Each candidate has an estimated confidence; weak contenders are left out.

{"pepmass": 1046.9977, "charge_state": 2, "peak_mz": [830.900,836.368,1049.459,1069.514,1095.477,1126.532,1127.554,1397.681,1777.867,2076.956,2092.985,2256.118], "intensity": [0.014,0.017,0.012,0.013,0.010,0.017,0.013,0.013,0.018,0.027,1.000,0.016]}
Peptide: LTGYTC[+57.0215]SAIGSGPYANHAPR (prob. 0.60)
Fragment ions: y10 at 1069.514, y11 +G at 1126.532, y14 +SAI at 1397.681, b8-H2O at 836.368, p at 2092.985

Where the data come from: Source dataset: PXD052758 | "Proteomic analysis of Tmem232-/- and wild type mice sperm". Source organism: Mus musculus. Recorded for this sample: material: sperm from caudal epididymis; time: 8 weeks old; multiplexed genotypes: Tmem232 knockout and wild type. The digesting enzyme was trypsin. Recorded on timsTOF Pro. The software merged each recognised isotope cluster into one peak at charge 1.